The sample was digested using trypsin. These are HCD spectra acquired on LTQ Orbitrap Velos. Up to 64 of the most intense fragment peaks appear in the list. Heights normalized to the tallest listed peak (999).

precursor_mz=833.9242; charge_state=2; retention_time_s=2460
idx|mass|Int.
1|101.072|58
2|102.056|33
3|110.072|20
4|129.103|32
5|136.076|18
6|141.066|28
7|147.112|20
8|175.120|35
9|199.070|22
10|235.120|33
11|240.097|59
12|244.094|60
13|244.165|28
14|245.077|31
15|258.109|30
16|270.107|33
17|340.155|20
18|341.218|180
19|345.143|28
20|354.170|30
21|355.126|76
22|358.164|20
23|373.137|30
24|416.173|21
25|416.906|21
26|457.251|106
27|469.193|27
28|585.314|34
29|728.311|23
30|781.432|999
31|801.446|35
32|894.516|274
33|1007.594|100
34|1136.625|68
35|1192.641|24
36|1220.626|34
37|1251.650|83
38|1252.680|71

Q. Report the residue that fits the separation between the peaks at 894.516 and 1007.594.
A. They sit 113.078 apart, and that matches leucine or isoleucine (L/I) (residue mass 113.084).

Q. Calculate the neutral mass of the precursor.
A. The calculation (m/z − 1.00728) × 2 returns 1665.834 Da.

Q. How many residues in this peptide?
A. 16 residues in total.

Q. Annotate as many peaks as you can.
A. 175.12 = y1+ +R, 457.25 = y5+, 585.31 = y6+ +Q, 781.43 = y8+ +PV, 894.52 = y9+ +L, 1007.59 = y10+ +L, 1136.63 = y11+ +E, 1251.65 = y12+ +D, 416.17 = b4+, 141.07 = b2-H2O+, 270.11 = b3-H2O+, 240.10 = internal-EQ-H2O, 244.09 = internal-QD, 245.08 = internal-DE, 258.11 = internal-EQ, 345.14 = internal-SEQ, 355.13 = internal-EQD-H2O, 373.14 = internal-EQD, 101.07 = imm. Q, 102.06 = imm. E

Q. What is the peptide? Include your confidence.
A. ASEQDELLPVQGGPAR [0.99]

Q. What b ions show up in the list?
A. b4.

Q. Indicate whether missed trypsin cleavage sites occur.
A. Count: 0.

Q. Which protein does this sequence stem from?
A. Little elongation complex subunit 1 (Ice1, E9Q286), residues 241 to 256.

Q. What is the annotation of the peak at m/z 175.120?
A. Ion: y1+. m/z: 175.120. Corresponds to the last residue (R), charge 1+.